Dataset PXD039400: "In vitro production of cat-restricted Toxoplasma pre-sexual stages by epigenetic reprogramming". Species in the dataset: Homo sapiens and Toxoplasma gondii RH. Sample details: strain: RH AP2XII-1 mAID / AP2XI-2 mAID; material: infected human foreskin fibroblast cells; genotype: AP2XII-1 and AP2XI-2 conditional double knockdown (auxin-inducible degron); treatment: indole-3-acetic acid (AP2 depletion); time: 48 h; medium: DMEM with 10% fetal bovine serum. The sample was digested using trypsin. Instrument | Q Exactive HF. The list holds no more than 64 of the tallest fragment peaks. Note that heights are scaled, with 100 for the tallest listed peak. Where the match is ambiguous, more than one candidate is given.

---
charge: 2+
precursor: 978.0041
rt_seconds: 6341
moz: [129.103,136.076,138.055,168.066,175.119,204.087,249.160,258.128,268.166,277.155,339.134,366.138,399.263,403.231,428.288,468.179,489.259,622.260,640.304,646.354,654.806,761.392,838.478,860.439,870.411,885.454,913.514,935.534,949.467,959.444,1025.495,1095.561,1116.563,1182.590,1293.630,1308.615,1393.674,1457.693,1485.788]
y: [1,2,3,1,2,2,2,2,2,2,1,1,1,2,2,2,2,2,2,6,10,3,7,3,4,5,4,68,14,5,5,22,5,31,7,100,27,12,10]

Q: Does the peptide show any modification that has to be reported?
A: Yes, namely oxidation on M6 and carbamidomethylation on C9.

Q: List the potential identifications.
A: LATLVM[Oxidation]QSC[Carbamidomethyl]PPPLQVER
Est. probability: 90%
Next best: none

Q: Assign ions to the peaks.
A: 935.534: y8; 1182.590: y10; 1095.561: y9; 1457.693: y12; 838.478: y7; 1293.630: b12-H2O; 403.231: y3; 175.119: y1; 268.166: b3-H2O; 399.263: b4

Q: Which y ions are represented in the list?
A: y1, y3, y7, y8, y9, y10 and y12.

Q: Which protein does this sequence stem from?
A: RING-type E3 ubiquitin transferase (BN1205_079755, V5BD48, Toxoplasma gondii), residues 563 to 579.

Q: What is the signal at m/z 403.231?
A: Ion y3 is the peak at m/z 403.231: the last 3 residues (VER), charge 1+.

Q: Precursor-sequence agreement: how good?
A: The calculated m/z is 978.0081, so the error is -4.1 ppm.